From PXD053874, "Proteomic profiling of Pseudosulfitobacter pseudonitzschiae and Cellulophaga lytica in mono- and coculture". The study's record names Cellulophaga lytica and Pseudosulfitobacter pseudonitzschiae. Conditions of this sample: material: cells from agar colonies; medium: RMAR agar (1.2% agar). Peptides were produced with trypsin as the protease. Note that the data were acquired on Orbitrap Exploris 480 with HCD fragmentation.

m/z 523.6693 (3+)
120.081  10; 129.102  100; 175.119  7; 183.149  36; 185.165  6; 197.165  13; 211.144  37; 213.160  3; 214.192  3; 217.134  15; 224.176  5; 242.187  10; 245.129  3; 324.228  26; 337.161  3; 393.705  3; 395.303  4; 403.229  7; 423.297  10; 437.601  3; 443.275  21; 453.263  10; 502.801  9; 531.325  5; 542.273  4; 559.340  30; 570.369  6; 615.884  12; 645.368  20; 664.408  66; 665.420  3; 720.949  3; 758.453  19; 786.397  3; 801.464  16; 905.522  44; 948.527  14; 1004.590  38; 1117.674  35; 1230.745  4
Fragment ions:
120.081: imm(F)
175.119: y(1)
183.149: internal IP-CO
185.165: internal IV-CO
211.144: internal IP
213.160: internal IV
214.192: a(2)
224.176: b(2)-H2O
242.187: b(2)
324.228: b(6)-NH3++
403.229: y(3)
423.297: internal PIIV
443.275: y(11)+++
453.263: y(7)++
502.801: y(8)++
531.325: y(4)
559.340: y(9)++
570.369: internal PIIVF
615.884: y(10)++
645.368: y(5)
664.408: y(11)++
720.949: y(12)++
758.453: y(6)
905.522: y(7)
1004.590: y(8)
1117.674: y(9)
ID: KIPIIVFINKLDR (99%)
Calculated monoisotopic mass: 1567.9814 Da | Error: +3.0 ppm | Intensity explained: 72% | Source protein: Peptide chain release factor 3 (prfC, F0RA27) | Protein's organism: Cellulophaga lytica | Observed mass: 1567.986 Da